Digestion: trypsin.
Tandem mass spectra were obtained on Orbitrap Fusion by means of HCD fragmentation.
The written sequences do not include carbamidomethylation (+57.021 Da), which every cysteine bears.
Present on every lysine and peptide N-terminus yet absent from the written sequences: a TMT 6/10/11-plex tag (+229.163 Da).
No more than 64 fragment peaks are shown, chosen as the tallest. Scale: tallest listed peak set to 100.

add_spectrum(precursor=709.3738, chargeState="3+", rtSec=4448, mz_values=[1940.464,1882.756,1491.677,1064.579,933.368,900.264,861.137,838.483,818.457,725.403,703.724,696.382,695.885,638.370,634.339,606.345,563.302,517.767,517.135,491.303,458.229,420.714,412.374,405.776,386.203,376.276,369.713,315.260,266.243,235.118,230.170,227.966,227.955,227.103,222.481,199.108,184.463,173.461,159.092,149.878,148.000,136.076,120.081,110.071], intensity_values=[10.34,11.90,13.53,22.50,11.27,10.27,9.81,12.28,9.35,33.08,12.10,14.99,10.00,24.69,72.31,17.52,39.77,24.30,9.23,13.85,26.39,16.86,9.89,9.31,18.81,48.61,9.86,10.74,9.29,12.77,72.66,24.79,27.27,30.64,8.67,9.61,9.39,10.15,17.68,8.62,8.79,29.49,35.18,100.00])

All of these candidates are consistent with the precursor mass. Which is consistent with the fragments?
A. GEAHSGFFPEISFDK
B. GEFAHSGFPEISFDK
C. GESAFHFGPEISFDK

B, namely GEFAHSGFPEISFDK. Tally of matched b and y ions: 7 for A, 10 for B and 6 for C.

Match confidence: 0.90
Peaks accounted for: {"110.071": "H immonium", "120.081": "F immonium", "199.108": "internal PE-CO", "227.103": "internal PE", "230.170": "cleaved tag", "376.276": "y1", "386.203": "b5^2", "420.714": "b6-H2O^2", "458.229": "b7^2", "491.303": "y2", "563.302": "b3", "606.345": "a4", "634.339": "b4", "638.370": "y3", "725.403": "y4", "838.483": "y5", "1064.579": "y7"}